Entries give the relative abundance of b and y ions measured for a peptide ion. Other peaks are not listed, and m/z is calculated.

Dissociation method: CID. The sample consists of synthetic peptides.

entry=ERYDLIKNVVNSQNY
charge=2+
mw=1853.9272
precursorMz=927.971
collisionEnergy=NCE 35
790.409 (100) b6+
1230.684 (74) b10+
837.434 (66) b14++
918.504 (61) b7+
564.241 (59) b4+
1131.616 (58) b9+
1065.532 (57) y9+
863.450 (53) y14++
1291.700 (41) y11+
677.325 (29) b5+
1344.727 (28) b11+
1032.547 (22) b8+
724.326 (18) y6+
780.412 (16) b13++
1178.616 (16) y10+
625.258 (13) y5+
823.394 (12) y7+
1431.759 (9) b12+
511.215 (6) y4+
589.812 (6) y10++
672.867 (6) b11++
937.437 (5) y8+
1569.791 (5) y13+
296.124 (4) y2+
424.183 (4) y3+
1406.727 (4) y12+
286.151 (3) b2+
449.214 (3) b3+
566.311 (3) b9++
716.383 (3) b12++
1559.818 (3) b13+
615.846 (2) b10++

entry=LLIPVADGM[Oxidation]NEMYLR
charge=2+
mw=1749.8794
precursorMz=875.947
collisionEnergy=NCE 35
706.321 (100) y12++
762.863 (16) y13++
1411.634 (13) y12+
1144.476 (6) y9+
1215.513 (6) y10+
1029.449 (4) y8+
607.418 (2) b6+
451.266 (1) y3+
608.260 (1) y10++

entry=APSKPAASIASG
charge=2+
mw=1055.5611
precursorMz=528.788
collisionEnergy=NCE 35
447.756 (100) b10++
491.272 (96) b11++
823.467 (79) b9+
894.504 (72) b10+
434.225 (50) y5+
412.237 (40) b9++
481.277 (28) b5+
623.351 (28) b7+
710.383 (28) b8+
493.269 (26) y11++
384.224 (23) b4+
673.352 (21) y8+
234.108 (16) y3+
552.314 (14) b6+
888.479 (13) y10+
163.071 (12) y2+
801.446 (8) y9+
347.193 (7) y4+
505.262 (6) y6+
355.695 (5) b8++
256.129 (4) b3+
444.743 (4) y10++
169.097 (3) b2+
312.179 (2) b7++
401.227 (1) y9++

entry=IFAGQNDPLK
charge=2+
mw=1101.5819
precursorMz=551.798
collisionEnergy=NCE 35
842.437 (100) y8+
261.160 (31) b2+
843.400 (31) b8+
771.400 (27) y7+
495.256 (17) y9++
357.250 (16) y3+
746.347 (13) b7+
332.197 (8) b3+
586.320 (6) y5+
472.277 (5) y4+
714.378 (5) y6+
989.505 (4) y9+
260.197 (3) y2+
517.277 (3) b5+
956.484 (3) b9+
389.218 (2) b4+
631.320 (2) b6+

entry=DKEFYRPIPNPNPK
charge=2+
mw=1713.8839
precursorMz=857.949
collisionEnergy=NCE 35
800.436 (100) y13++
1049.542 (51) b8+
1471.733 (45) b12+
1260.637 (43) b10+
666.357 (34) y6+
736.388 (34) y12++
839.405 (33) b6+
455.261 (21) y4+
671.867 (18) y11++
876.494 (13) y8+
438.751 (12) y8++
1032.595 (10) y9+
630.822 (7) b10++
679.349 (7) b11++
1195.658 (7) y10+
784.896 (6) b13++
1342.727 (6) y11+
1146.594 (5) b9+
244.129 (4) b2+
516.801 (4) y9++
1357.690 (4) b11+
373.172 (3) b3+
569.304 (3) y5+
520.240 (2) b4+
683.304 (2) b5+
779.441 (2) y7+
936.457 (2) b7+
525.274 (1) b8++

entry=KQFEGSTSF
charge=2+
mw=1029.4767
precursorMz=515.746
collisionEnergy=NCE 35
498.219 (100) y5+
865.405 (61) b8+
778.373 (33) b7+
166.086 (23) y1+
253.118 (23) y2+
533.272 (22) b4+
677.325 (17) b6+
774.330 (13) y7+
404.229 (12) b3+
627.262 (12) y6+
433.206 (11) b8++
354.166 (10) y3+
590.293 (6) b5+
257.161 (3) b2+
441.198 (3) y4+
267.140 (1) b4++

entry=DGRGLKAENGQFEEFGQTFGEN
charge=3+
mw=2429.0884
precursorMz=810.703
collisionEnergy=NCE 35
1056.493 (100) b19++
1149.525 (94) b21++
766.360 (70) b14++
932.435 (68) b17++
982.958 (53) b18++
839.895 (51) b15++
701.839 (27) b13++
752.321 (27) y7+
1085.003 (24) b20++
567.241 (20) y5+
698.394 (17) b7+
899.389 (17) y8+
637.318 (12) b12++
466.193 (11) y4+
868.405 (10) b16++
1028.432 (10) y9+
499.262 (9) b5+
563.784 (9) b11++
319.125 (7) y3+
695.299 (7) y6+
1157.475 (6) y10+
1304.543 (6) y11+
471.244 (4) b9++
966.424 (4) y17++
1158.038 (4) y21++
414.222 (3) b8++
499.754 (3) b10++
627.357 (3) b6+
262.103 (2) y2+
329.157 (2) b3+
827.437 (2) b8+
1051.477 (2) y19++
941.480 (1) b9+
998.501 (1) b10+

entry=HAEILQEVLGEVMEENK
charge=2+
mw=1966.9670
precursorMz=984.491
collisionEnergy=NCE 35
1033.568 (100) b9+
935.414 (93) y8+
920.484 (75) b8+
1048.498 (53) y9+
1707.826 (38) b15+
854.417 (35) b15++
650.281 (33) y5+
1147.566 (33) y10+
1318.700 (33) b12+
1219.632 (31) b11+
749.350 (25) y6+
821.415 (25) b7+
1404.667 (25) y12+
1578.783 (24) b14+
564.314 (22) b5+
1276.609 (22) y11+
878.392 (18) y7+
1517.752 (18) y13+
451.230 (16) b4+
692.373 (16) b6+
815.921 (16) y14++
911.438 (16) b16++
638.808 (15) y11++
880.443 (15) y15++
1759.878 (15) y15+
338.146 (11) b3+
519.241 (11) y4+
524.753 (11) y9++
725.374 (11) b13++
1090.589 (11) b10+
1449.741 (11) b13+
390.198 (9) y3+
468.211 (9) y8++
759.379 (9) y13++
915.961 (9) y16++
545.798 (7) b10++
574.287 (7) y10++
659.854 (7) b12++
789.895 (7) b14++
610.320 (5) b11++
702.837 (5) y12++
1630.836 (5) y14+
1821.869 (5) b16+
1830.915 (4) y16+
460.745 (2) b8++
517.287 (2) b9++

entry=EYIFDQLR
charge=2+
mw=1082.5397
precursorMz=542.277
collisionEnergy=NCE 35
678.357 (100) y5+
531.289 (67) y4+
396.224 (31) y6++
791.441 (22) y6+
416.262 (21) y3+
288.203 (20) y2+
293.113 (11) b2+
175.119 (10) y1+
406.197 (9) b3+
339.682 (3) y5++
668.293 (2) b5+
909.435 (2) b7+

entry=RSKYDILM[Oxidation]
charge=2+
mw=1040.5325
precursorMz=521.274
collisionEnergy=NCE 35
876.494 (100) b7+
763.410 (63) b6+
650.326 (46) b5+
438.751 (41) b7++
279.137 (37) y2+
166.053 (34) y1+
382.208 (29) b6++
372.235 (12) b3+
392.221 (12) y3+
535.299 (12) b4+
325.666 (5) b5++
507.248 (5) y4+

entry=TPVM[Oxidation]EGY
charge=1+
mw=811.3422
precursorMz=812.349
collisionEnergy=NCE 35
574.254 (100) b5+
631.276 (69) b6+
445.212 (60) b4+
515.181 (60) y4+
614.249 (29) y5+
711.302 (25) y6+
298.176 (17) b3+
368.145 (4) y3+

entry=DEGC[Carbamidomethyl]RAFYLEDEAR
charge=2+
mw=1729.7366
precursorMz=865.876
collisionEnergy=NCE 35
808.362 (100) y13++
743.841 (36) y12++
1356.552 (18) b11+
1241.526 (11) b10+
375.199 (10) y3+
1113.521 (8) y9+
1485.595 (8) b12+
1042.484 (5) y8+
1486.674 (5) y12+
490.226 (4) y4+
895.416 (4) y7+
1112.483 (4) b9+
732.352 (3) y6+
836.336 (3) b7+
246.156 (2) y2+
618.230 (2) b5+
619.268 (2) y5+
999.399 (2) b8+
1556.632 (2) b13+
635.315 (1) y10++

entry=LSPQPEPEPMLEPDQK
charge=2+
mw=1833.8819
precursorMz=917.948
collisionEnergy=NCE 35
817.890 (100) y14++
1409.662 (36) y12+
1183.566 (14) y10+
705.334 (11) y12++
1348.645 (10) b12+
487.251 (7) y4+
861.406 (5) y15++
957.471 (5) y8+
1560.725 (4) b14+
426.235 (3) b4+
878.425 (3) b8+
1219.603 (3) b11+
616.294 (2) y5+
652.330 (2) b6+
729.378 (1) y6+